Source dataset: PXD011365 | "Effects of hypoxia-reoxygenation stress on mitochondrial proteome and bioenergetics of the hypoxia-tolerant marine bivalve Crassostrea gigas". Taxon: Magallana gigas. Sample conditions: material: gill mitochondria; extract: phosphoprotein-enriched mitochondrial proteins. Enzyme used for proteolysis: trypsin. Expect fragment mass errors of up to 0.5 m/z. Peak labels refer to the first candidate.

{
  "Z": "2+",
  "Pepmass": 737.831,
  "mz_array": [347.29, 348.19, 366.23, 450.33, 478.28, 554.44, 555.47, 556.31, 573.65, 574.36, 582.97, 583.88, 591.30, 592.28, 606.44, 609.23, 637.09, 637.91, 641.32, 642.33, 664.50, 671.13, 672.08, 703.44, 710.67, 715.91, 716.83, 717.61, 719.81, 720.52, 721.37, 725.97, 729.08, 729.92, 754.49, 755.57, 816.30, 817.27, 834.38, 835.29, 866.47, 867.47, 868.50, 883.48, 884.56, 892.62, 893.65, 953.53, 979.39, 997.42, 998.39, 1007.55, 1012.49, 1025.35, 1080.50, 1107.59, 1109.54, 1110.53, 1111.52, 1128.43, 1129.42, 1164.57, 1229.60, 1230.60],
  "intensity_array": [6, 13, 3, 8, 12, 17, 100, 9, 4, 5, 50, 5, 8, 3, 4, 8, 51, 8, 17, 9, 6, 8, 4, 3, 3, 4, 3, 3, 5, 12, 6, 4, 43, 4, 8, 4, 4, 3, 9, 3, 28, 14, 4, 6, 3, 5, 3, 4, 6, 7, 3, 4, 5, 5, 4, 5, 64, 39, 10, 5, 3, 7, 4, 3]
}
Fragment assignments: [(347.29, "y3"), (478.28, "y4"), (641.32, "y5"), (754.49, "y6"), (883.48, "y7"), (1012.49, "y8"), (1109.54, "y9"), (555.47, "y9++"), (637.09, "y10++"), (366.23, "b3"), (592.28, "b5"), (834.38, "b7"), (997.42, "b8"), (1128.43, "b9"), (1229.60, "b10"), (866.47, "y7-NH3"), (348.19, "b3-H2O"), (574.36, "b5-H2O"), (816.30, "b7-H2O"), (979.39, "b8-H2O"), (729.08, "precursor-H2O++"), (642.33, "y5 M+1"), (755.57, "y6 M+1"), (817.27, "b7-H2O M+1"), (835.29, "b7 M+1"), (867.47, "y7-NH3 M+1"), (884.56, "y7 M+1"), (998.39, "b8 M+1"), (1110.53, "y9 M+1"), (1129.42, "b9 M+1"), (1230.60, "b10 M+1")]
Assignment: DSYPEELYMTAR (very high)
Molecular formula: C64H95N15O23S
Matched intensity: 67%
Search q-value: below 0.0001
Precursor neutral mass: 1473.647 Da
Order taken from the database: D1-S2, A11-R12